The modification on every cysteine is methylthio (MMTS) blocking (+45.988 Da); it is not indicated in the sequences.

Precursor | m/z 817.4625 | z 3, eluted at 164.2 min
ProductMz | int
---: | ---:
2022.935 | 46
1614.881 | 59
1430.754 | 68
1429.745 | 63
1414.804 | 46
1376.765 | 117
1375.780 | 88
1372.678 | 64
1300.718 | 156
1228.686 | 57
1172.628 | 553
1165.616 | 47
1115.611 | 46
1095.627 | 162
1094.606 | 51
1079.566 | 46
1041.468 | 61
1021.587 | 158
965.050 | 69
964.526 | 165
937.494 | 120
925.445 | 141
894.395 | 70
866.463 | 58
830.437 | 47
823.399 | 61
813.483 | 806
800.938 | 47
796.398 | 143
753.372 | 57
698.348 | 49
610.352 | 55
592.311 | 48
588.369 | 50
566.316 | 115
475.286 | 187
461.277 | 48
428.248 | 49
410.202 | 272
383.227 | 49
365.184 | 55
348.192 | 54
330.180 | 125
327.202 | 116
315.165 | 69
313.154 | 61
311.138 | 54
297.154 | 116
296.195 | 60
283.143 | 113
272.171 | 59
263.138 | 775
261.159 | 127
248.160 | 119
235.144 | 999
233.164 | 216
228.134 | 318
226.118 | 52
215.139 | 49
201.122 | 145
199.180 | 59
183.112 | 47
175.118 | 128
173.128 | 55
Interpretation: VYFISILNSIKPFDPQINITK
Assignment confidence: almost certain, 99%
Monoisotopic mass: 2449.3621 Da; Error: +1.5 ppm; Explained intensity: 68%; Bond coverage: 10 of 20; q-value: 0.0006; Protein match: Exocyst complex component EXO70 (EXO70, P19658); Protein's organism: Saccharomyces cerevisiae; Measured neutral mass: 2449.366 Da; Order not fixed by the main ion series: V1-Y2, I4-L7, N8-I10, F13-D14, P15-Q16, N18-I19, T20-K21
Peak assignments:
m/z 173.128: internal IS-CO
m/z 183.112: internal IS-H2O
m/z 201.122: internal IS
m/z 215.139: internal IT
m/z 226.118: internal PQ
m/z 228.134: internal LN
m/z 233.164: internal FI-CO
m/z 235.144: a2+
m/z 248.160: y2+
m/z 261.159: internal FI
m/z 263.138: b2+
m/z 283.143: internal YF-CO
m/z 297.154: internal LNS-H2O
m/z 311.138: internal YF
m/z 315.165: internal LNS
m/z 330.180: internal FIS-H2O
m/z 348.192: internal FIS
m/z 410.202: b3+
m/z 428.248: internal SILN
m/z 461.277: internal FISI
m/z 475.286: y4+
m/z 588.369: y5+
m/z 592.311: b5-H2O+
m/z 698.348: internal PFDPQI
m/z 813.483: y7+
m/z 1094.606: y19++
m/z 1172.628: y10+
m/z 1300.718: y11+
m/z 1375.780: b12+
m/z 1614.881: y14+

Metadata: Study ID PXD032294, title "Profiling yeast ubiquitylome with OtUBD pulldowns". Sampled organism(s): Saccharomyces cerevisiae. Experimental condition: material: whole cell lysate, affinity pulldown eluate; medium: YPD; time: mid-exponential phase. Proteolytic enzyme: trypsin. Measurements were performed with Q Exactive as the instrument.